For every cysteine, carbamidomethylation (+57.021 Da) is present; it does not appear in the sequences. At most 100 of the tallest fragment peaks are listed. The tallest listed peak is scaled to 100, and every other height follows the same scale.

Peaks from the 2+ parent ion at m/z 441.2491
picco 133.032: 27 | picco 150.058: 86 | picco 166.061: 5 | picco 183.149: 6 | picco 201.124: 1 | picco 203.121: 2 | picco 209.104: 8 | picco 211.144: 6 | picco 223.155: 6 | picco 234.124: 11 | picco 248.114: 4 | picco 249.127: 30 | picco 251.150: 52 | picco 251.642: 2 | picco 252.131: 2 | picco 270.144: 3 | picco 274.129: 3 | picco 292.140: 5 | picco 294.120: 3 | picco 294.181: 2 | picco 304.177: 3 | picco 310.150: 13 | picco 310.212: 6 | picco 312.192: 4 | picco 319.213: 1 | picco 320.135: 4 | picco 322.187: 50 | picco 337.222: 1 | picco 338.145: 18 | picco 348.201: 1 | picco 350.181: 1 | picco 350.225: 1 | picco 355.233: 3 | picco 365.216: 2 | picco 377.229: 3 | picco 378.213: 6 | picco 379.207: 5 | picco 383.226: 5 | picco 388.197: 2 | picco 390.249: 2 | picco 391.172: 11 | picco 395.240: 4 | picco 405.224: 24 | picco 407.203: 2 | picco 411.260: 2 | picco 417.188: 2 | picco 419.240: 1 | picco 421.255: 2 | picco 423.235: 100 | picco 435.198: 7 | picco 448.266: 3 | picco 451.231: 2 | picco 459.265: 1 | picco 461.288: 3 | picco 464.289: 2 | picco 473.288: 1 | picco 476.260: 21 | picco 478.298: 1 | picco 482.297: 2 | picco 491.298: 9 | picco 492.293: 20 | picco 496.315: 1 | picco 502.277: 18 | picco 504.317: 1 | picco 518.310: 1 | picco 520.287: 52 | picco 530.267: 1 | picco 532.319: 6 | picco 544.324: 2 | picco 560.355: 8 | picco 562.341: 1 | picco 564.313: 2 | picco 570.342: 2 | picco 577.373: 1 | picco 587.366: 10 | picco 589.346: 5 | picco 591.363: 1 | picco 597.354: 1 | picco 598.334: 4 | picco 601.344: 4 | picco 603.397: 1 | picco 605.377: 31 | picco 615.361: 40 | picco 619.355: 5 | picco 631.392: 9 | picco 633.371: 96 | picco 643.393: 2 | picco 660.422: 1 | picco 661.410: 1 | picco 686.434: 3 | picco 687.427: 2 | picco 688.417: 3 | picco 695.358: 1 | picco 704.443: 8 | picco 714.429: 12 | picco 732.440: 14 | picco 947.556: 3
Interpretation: LHATPIVM - 99%
Modified residues: none; Chemical formula: C40H68N10O10S; Monoisotopic mass: 880.4841 Da; Precursor error: -0.5 ppm; Share of listed intensity explained: 73%; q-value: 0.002; Taxon: Schaalia odontolytica; Measured neutral mass: 880.484 Da; Stretches of unproven order: L1-H2
Matched peaks: y(1) = 150.058; internal-PI-CO = 183.149; internal-HA = 209.104; internal-PI = 211.144; a(2) = 223.155; y(2) = 249.127; b(2) = 251.150; b(5)-H2O²⁺ = 251.642; internal-ATP = 270.144; internal-HAT-H2O = 292.140; internal-TPI-H2O = 294.181; b(3)-H2O = 304.177; internal-HAT = 310.150; internal-PIV = 310.212; internal-TPI = 312.192; b(3) = 322.187; internal-ATPI = 383.226; a(4) = 395.240; b(4)-H2O = 405.224; internal-HATP = 407.203; internal-TPIV = 411.260; b(4) = 423.235; y(4) = 459.265; a(5) = 492.293; b(5)-H2O = 502.277; b(5) = 520.287; a(6) = 605.377; b(6)-H2O = 615.361; b(6) = 633.371; a(7) = 704.443; b(7)-H2O = 714.429; b(7) = 732.440

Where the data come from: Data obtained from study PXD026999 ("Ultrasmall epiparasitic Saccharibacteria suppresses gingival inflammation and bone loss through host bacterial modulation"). The specimen is from Schaalia odontolytica. The peptides come from proteins digested with trypsin. Note that the instrument was Orbitrap Fusion.